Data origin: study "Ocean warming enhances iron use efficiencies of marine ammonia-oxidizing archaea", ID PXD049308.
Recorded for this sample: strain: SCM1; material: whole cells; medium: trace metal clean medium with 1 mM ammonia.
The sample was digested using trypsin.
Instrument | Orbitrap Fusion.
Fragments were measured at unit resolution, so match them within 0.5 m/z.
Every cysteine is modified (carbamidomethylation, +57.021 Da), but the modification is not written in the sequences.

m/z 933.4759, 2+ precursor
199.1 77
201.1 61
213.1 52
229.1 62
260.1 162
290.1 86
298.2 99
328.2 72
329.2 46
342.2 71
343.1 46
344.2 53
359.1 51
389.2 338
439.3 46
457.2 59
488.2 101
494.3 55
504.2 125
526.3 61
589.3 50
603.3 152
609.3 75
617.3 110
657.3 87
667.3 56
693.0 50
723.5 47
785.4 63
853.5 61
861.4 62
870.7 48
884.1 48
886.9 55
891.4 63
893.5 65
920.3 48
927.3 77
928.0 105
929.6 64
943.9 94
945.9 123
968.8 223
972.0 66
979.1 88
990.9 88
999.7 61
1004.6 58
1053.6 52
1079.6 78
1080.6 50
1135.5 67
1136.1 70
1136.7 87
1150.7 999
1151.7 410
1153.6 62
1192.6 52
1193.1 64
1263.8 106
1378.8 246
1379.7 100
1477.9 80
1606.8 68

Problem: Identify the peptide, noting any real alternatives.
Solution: VCEVDIPSLMLDYALK
Confidence: 99%

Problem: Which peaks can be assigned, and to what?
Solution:
1150.7	y10
1151.7	y10 M+1
389.2	b3
1378.8	y12
260.1	b2
603.3	b5
1263.8	y11
488.2	b4
1379.7	y12 M+1
1477.9	y13
609.3	y5
785.4	a7
853.5	y7
494.3	y4
1053.6	y9
884.1	y15(2+)

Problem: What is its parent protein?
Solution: Lysine biosynthesis enzyme LysX (Nmar_1295, A9A1L2), residues 262 to 277.